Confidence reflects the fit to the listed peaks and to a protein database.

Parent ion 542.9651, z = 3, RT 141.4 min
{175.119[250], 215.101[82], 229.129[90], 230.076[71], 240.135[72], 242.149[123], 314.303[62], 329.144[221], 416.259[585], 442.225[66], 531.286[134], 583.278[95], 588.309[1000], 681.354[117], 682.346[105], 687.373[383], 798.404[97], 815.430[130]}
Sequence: VDNIGTVLQVGDGIAR
Match confidence: firm, 99%
Mods: none
Theoretical neutral mass: 1625.8737 Da
Error: -0.1 ppm
Intensity explained: 94%
Cleavages seen: 9 of 15
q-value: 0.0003
Annotated peaks:
{175.119[250] y1, 215.101[82] b2, 229.129[90] y2-NH3, 230.076[71] internal-DN, 240.135[72] unassigned, 242.149[123] internal-LQ, 314.303[62] unassigned, 329.144[221] b3, 416.259[585] y4, 442.225[66] b4, 531.286[134] y5, 583.278[95] unassigned, 588.309[1000] y6, 681.354[117] b7-H2O, 682.346[105] b7-NH3, 687.373[383] y7, 798.404[97] y8-NH3, 815.430[130] y8}

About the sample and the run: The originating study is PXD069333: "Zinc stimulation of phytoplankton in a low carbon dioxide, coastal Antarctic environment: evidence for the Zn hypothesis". Sample details: organism: marine phytoplankton community (marine metagenome); material: seawater particulate biomass on GFF filter; setting: coastal Antarctic surface ocean, shipboard incubation; treatment: unamended control. Peptides were generated by digestion with trypsin. The mass spectrometer was Orbitrap Fusion.